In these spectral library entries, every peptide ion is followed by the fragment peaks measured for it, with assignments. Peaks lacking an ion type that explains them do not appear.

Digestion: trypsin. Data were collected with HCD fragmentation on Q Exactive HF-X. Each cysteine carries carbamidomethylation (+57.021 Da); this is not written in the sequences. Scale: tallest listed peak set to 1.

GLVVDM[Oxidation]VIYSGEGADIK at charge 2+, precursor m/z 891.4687
129.104:0.068 (y1-18)
143.120:0.161 (a2)
147.115:0.158 (y1)
171.115:0.345 (b2)
260.201:0.203 (y2)
263.073:0.127 (int DM[Oxidation])
270.185:1.000 (b3)
277.158:0.082 (int IY)
314.176:0.087 (int VVD)
341.260:0.074 (a4)
362.143:0.318 (int VDM[Oxidation])
369.256:0.106 (b4)
375.229:0.117 (y3)
461.213:0.186 (int VVDM[Oxidation])
475.230:0.086 (int DM[Oxidation]VI)
503.289:0.310 (y5)
613.312:0.066 (b6-18)
631.320:0.181 (b6)
666.392:0.087 (b7-64)
689.356:0.295 (y7)
730.389:0.147 (b7)
776.389:0.445 (y8)
859.467:0.086 (prec-64^2)
939.455:0.780 (y9)
1052.541:0.638 (y10)
1151.611:0.221 (y11)
1298.647:0.093 (y12)
1349.676:0.128 (y13-64)
1413.676:0.229 (y13)
1512.748:0.097 (y14)
Confidence in the match: 99%

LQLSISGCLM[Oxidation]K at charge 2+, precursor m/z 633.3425
101.073:0.059 (imm. Q)
129.104:0.112 (y1-18)
147.115:0.091 (y1)
173.131:0.057 (int LS-28)
201.126:0.081 (int LS)
214.158:0.095 (a2)
225.126:0.269 (b2-17)
242.153:1.000 (b2)
294.151:0.077 (y2)
355.239:0.100 (b3)
407.235:0.073 (y3)
424.263:0.080 (b4-18)
567.795:0.085 (y10-18^2)
624.291:0.145 (y5)
647.325:0.169 (y6-64)
711.325:0.287 (y6)
760.412:0.067 (y7-64)
824.407:0.107 (y7)
847.445:0.205 (y8-64)
911.444:0.338 (y8)
960.529:0.301 (y9-64)
1024.530:0.413 (y9)
Confidence in the match: 99%

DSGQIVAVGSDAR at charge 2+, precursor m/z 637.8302
101.073:0.055 (imm. Q)
171.115:0.122 (int VA)
175.074:0.087 (a2)
175.121:0.047 (y1)
185.058:0.044 (b2-18)
186.090:0.168 (int GQ)
203.069:0.259 (b2)
242.080:0.138 (b3-18)
246.160:0.387 (y2)
273.123:0.104 (int SGQ)
370.141:0.129 (b4-18)
386.211:0.058 (int SGQI)
388.152:0.486 (b4)
448.222:0.048 (y4)
473.241:0.071 (a5)
483.227:0.050 (b5-18)
484.210:0.063 (b5-17)
501.237:0.213 (b5)
505.244:0.469 (y5)
600.305:0.053 (b6)
604.314:0.336 (y6)
671.344:0.046 (b7)
675.352:0.808 (y7)
774.421:1.000 (y8)
887.508:0.418 (y9)
Confidence in the match: 99%

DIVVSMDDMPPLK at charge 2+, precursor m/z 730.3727
129.105:0.032 (y1-18)
130.088:0.035 (y1-17)
147.115:0.077 (y1)
171.152:0.178 (int VV-28)
187.110:0.030 (int VS)
199.147:0.086 (int VV)
201.126:0.704 (a2)
219.082:0.029 (int SM)
229.122:1.000 (b2)
247.078:0.030 (int MD)
268.169:0.030 (int VVS-18)
286.181:0.036 (int VVS)
308.202:0.042 (int PPL)
328.191:0.641 (b3)
357.255:0.099 (y3)
427.261:0.089 (b4)
436.298:0.066 (y4-18)
454.309:0.831 (y4)
496.282:0.028 (b5-18)
514.296:0.032 (b5)
585.351:0.225 (y5)
700.380:0.064 (y6)
815.409:0.135 (y7)
946.450:0.132 (y8)
1015.472:0.027 (y9-18)
1033.483:0.603 (y9)
1132.553:0.354 (y10)
1231.621:0.106 (y11)
Confidence in the match: 99%

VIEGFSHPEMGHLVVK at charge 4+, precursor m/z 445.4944
102.057:0.112 (imm. E)
110.073:0.322 (imm. H)
120.083:0.341 (imm. F)
129.104:0.269 (y1-18)
130.088:0.169 (y1-17)
147.115:0.265 (y1)
185.167:1.000 (a2)
213.163:0.238 (b2)
215.142:0.209 (int IE-28)
225.102:0.132 (int SH)
243.137:0.077 (int IE)
246.185:0.225 (y2)
345.255:0.073 (y3)
458.340:0.091 (y4)
479.923:0.074 (y13^3)
505.286:0.240 (y9^2)
573.814:0.070 (y10^2)
652.306:0.084 (b12-18^2)
719.380:0.149 (y13^2)
783.902:0.090 (y14^2)
1009.562:0.182 (y9)
Confidence in the match: 99%